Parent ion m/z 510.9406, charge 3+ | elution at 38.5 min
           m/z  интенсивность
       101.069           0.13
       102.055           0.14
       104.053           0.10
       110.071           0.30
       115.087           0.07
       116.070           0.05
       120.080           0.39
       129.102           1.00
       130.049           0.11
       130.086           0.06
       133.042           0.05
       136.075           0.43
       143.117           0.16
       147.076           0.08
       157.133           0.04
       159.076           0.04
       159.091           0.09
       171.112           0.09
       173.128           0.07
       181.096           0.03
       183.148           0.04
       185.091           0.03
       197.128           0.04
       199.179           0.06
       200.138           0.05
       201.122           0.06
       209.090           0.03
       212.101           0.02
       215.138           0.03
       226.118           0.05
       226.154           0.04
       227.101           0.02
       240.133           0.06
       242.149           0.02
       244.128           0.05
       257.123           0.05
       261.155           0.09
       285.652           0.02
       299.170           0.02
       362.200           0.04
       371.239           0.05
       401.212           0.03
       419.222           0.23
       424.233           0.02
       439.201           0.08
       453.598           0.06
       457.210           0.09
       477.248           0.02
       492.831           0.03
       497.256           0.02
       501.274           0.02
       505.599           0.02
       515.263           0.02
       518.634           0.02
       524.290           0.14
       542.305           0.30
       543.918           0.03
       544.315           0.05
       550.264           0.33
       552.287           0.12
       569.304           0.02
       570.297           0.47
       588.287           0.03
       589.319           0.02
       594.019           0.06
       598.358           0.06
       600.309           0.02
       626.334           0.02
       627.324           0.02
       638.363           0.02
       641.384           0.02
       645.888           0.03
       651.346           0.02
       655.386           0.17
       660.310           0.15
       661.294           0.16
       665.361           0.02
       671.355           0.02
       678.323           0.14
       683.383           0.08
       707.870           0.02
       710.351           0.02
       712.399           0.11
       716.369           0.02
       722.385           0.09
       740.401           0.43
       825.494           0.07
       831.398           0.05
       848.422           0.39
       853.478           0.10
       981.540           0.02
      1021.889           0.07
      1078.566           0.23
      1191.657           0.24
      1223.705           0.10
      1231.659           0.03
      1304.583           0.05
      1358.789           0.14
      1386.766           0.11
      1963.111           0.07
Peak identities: 261.155 [y2] | 362.200 [y3] | 419.222 [y4] | 550.264 [y5] | 678.323 [y6] | 848.422 [y8] | 457.210 [b4] | 570.297 [b5] | 285.652 [b5^2] | 683.383 [b6] | 740.401 [b7] | 853.478 [b8] | 981.540 [b9] | 129.102 [y1-H2O] | 130.086 [y1-NH3] | 244.128 [y2-NH3] | 401.212 [y4-H2O] | 660.310 [y6-H2O] | 661.294 [y6-NH3] | 831.398 [y8-NH3] | 439.201 [b4-H2O] | 552.287 [b5-H2O] | 665.361 [b6-H2O] | 722.385 [b7-H2O] | 627.324 [b12-NH3^2] | 102.055 [a1] | 159.076 [a2] | 542.305 [a5] | 655.386 [a6] | 825.494 [a8] | 299.170 [int(GLQ)] | 101.069 [immonium Q] | 104.053 [immonium M]
Call: EGRNIIGLQMGTNK
Match probability: 0.99
Modified residues: none; Molecular formula: C63H111N21O21S; Theoretical neutral mass: 1529.7984 Da; Matched intensity: 53%; Protein match: Calponin-1 (Cnn1, Q08091); Position in protein: 159-172; Precursor neutral mass: 1529.800 Da

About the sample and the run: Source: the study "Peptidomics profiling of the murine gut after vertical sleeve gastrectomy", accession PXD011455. Origin (species): Mus musculus. Tissue homogenised in 6M guanidine HCl, proteins precipitated with 80% acetonitrile, HLB micro-elution SPE, reduction and alkylation; nano and normal flow LC-MS/MS on Ultimate 3000 with Q Exactive Plus, data-dependent acquisition, intact peptide search. Recorded for this sample: extract: 80% acetonitrile supernatant, HLB solid phase extraction, reduced and alkylated peptides. Protease treatment was omitted before the peptides were measured.